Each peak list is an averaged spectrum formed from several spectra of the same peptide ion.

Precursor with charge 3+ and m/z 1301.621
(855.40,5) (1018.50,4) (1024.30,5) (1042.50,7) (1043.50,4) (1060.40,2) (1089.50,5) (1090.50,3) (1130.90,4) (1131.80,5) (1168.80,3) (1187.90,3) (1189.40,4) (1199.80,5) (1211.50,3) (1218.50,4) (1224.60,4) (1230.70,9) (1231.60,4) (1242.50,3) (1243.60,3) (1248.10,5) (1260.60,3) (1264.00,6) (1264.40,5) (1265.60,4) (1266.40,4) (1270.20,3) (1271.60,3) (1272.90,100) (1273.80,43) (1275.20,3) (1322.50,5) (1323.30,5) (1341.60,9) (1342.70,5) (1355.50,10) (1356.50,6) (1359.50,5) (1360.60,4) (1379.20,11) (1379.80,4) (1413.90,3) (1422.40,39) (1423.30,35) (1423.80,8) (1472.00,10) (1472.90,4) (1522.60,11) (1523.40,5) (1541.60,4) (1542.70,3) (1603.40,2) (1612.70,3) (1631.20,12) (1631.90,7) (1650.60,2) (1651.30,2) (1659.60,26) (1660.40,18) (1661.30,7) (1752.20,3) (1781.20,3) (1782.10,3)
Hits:
- LTGAGWGGC[Carbamidomethyl]TVSLVPADTLSSFLASVHEAYYQGNMSR (0.99)
Matched intensity: 51%
Cleavages seen: 14 of 36
Order taken from the database: L1-T2, G3-W6, G8-C9, S12-L13, P15-L23, S25-V26, E28-A29, Y31-R37
Explained peaks:
855.40,y_7+
1018.50,y_8+
1042.50,b_11-H2O+
1043.50,b_11-H2O+ isotope
1060.40,b_11+
1218.50,y_10+
1230.70,y_35+++
1260.60,b_13+
1272.90,y_23++
1341.60,b_14-H2O+
1342.70,b_14-H2O+ isotope
1355.50,y_11+
1356.50,y_11+ isotope
1422.40,y_26++
1472.00,y_27++
1522.60,y_28++
1541.60,y_13+
1542.70,y_13+ isotope
1612.70,y_14+
1631.20,y_30++
1659.60,y_31++

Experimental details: Source species: Rattus norvegicus. How were the ions fragmented? By CID. MS2 resolution: low (0.5 m/z tolerance).